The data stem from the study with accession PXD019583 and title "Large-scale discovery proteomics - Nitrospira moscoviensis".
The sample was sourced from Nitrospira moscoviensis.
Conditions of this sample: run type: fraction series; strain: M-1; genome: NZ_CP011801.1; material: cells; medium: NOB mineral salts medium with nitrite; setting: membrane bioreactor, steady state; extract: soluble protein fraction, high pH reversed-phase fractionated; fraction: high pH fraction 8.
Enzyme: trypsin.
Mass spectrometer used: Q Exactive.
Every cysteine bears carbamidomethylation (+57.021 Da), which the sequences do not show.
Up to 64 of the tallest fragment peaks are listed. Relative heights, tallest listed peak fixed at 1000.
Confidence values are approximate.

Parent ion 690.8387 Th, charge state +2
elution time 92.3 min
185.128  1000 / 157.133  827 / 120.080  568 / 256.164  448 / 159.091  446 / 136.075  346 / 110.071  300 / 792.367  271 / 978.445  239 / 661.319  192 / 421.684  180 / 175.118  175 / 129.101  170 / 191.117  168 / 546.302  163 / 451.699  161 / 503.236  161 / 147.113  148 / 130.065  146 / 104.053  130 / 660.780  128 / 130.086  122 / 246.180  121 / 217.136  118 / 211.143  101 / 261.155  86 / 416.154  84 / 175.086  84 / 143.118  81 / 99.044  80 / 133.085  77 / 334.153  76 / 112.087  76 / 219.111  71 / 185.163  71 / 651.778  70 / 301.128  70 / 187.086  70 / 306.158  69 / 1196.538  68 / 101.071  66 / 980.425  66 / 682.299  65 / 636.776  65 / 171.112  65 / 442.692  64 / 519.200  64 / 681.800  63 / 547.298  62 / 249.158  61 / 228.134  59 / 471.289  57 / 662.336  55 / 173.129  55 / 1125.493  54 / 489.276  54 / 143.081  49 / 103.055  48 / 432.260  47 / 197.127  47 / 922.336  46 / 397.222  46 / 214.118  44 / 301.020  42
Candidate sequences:
  ALAFWMDGGWVK - 0.99
Mods: none; Elemental formula: C67H93N15O15S; Calculated mass: 1379.6696 Da; Explained intensity: 60%; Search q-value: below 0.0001; Neutral mass: 1379.663 Da; Stretches of unproven order: A1-L2
Fragment assignments:
104.05  imm M
120.08  imm F
129.10  y1-H2O
130.09  y1-NH3
147.11  y1
157.13  a2
159.09  imm W
185.13  b2
191.12  AF-CO internal
219.11  AF internal
246.18  y2
256.16  b3
301.13  GGW internal
306.16  FW-CO internal
334.15  FW internal
416.15  DGGW internal
432.26  y3
489.28  y4
546.30  y5
661.32  y6
792.37  y7
978.45  y8
1196.54  y10